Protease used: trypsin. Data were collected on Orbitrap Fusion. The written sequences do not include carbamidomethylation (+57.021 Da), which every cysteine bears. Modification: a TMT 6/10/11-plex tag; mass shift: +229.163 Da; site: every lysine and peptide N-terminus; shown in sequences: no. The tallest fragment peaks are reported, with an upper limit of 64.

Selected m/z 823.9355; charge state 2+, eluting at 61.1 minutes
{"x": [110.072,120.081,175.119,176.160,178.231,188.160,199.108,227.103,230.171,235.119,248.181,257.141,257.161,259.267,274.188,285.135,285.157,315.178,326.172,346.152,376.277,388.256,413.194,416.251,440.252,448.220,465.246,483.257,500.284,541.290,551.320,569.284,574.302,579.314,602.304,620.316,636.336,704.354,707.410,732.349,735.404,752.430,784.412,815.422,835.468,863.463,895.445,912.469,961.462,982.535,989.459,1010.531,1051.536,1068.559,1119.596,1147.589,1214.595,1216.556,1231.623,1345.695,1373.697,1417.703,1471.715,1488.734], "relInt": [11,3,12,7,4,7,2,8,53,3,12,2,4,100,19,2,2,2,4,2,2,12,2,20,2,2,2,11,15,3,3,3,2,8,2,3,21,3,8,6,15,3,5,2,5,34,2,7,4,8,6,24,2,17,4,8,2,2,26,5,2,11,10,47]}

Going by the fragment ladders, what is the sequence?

With a charge of 2+, the precursor at m/z 823.9355 amounts to 1645.856 Da as a neutral molecule.

Here is the y series, read from the C-terminus and starting from water plus a proton (19.018):
y1 175.119: +156.101 = R
y2 274.188: +99.069 = V
y4 500.284: +226.096 = a gap consistent with E + P
y6 784.412: +284.128 = a gap consistent with F + H
y7 912.469: +128.057 = Q
y? 1068.559: +156.090 = a gap consistent with R, or G + V
y? 1231.623: +163.064 = Y
Going from the last y ion to the whole peptide (MH+): 415.24 = W with the terminal +229.16

The b ladder begins at 1.007 (a proton) and is read from the N-terminus:
b1 416.251: +415.244 = W with the terminal +229.16
b2 579.314: +163.063 = Y
b3 636.336: +57.022 = G
b4 735.404: +99.068 = V
b5 863.463: +128.059 = Q
b6 1010.531: +147.068 = F
b7 1147.589: +137.058 = H
b9 1373.697: +226.108 = a gap consistent with E + P
Subtract the last b ion from the whole peptide (MH+, less water): 255.16 = a gap consistent with R + V

That gives WYGVQFH[226.108 Da]VR; these steps do not settle the rest.

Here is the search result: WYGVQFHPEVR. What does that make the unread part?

226.108 = PE (calculated 226.095)
Whole peptide: calculated 1645.857 Da, measured 1645.856.

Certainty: 99%
Ion assignments: 175.119 (y1+), 274.188 (y2+), 500.284 (y4+), 784.412 (y6+), 912.469 (y7+), 1068.559 (y9+), 1231.623 (y10+), 416.251 (b1+), 579.314 (b2+), 636.336 (b3+), 735.404 (b4+), 863.463 (b5+), 1010.531 (b6+), 1147.589 (b7+), 574.302 (b7++), 1373.697 (b9+), 257.161 (y2-NH3+), 483.257 (y4-NH3+), 620.316 (y5-NH3+), 895.445 (y7-NH3+), 1051.536 (y9-NH3+), 1214.595 (y10-NH3+), 388.256 (a1+), 551.320 (a2+), 707.410 (a4+), 835.468 (a5+), 982.535 (a6+), 1119.596 (a7+), 1345.695 (a9+), 815.422 (precursor-NH3++), 199.108 (internal PE-CO), 227.103 (internal PE), 235.119 (internal HP), 257.141 (internal FH-CO), 285.135 (internal FH), 285.157 (internal GVQ), 326.172 (internal PEV), 413.194 (internal QFH), 448.220 (internal YGVQ), 110.072 (imm. H), 120.081 (imm. F), 230.171 (whole tag)